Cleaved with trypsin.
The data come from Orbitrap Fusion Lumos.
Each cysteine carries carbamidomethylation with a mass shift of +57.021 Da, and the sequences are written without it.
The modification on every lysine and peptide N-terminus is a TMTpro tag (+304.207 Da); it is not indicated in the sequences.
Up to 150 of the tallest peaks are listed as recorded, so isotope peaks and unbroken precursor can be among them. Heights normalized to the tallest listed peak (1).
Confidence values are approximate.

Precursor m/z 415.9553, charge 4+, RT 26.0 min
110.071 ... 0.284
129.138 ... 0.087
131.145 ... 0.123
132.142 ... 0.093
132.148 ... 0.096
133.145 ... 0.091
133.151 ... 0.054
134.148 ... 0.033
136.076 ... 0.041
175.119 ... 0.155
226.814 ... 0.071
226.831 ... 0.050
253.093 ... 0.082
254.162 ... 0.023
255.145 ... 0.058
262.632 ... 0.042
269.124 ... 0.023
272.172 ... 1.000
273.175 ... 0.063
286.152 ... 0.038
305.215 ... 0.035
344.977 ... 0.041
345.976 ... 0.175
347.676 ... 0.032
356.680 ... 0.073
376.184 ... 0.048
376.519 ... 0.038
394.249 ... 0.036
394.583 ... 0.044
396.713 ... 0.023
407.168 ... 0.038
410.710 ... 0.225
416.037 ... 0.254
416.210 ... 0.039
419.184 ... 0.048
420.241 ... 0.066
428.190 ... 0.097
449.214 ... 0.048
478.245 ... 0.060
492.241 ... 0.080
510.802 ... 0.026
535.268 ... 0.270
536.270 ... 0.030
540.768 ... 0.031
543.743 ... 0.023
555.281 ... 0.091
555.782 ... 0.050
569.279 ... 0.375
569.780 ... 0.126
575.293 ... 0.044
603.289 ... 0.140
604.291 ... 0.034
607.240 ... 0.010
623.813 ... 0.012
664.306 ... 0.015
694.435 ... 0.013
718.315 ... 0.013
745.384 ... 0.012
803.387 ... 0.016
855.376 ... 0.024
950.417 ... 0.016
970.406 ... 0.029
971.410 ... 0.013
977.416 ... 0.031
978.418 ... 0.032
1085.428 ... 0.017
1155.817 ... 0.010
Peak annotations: 175.119 y1 +R, 272.172 y2 +P, 262.632 y4 2+ +HD, 376.184 y9 3+, 420.241 b1 +D, 535.268 b2 +D, 664.306 b3 +E, 410.710 b4 2+ +R, 492.241 b5 2+ +Y, 540.768 b6 2+ +P, 569.279 b7 2+ +G, 254.162 y2-H2O, 255.145 y2-NH3, 803.387 b4-NH3, 253.093 internal HD, 286.152 internal ER, 407.168 internal PGHD, 449.214 internal ERY, 110.071 imm. H, 136.076 imm. Y, 305.215 whole tag, 129.138 reporter, 131.145 reporter, 132.142 reporter, 132.148 reporter, 133.145 reporter, 133.151 reporter, 134.148 reporter, 273.175 y2 isotope, 376.519 y9 3+ isotope, 536.270 b2 isotope, 569.780 b7 2+ isotope
Candidate: DDERYPGHDPR
ID confidence: 99%
Chemical formula: C64[13C]7H106N20[15N]2O24; Theoretical neutral mass: 1659.7926 Da; Error: -0.3 ppm; Bonds covered: 9 of 10; Precursor neutral mass: 1659.792 Da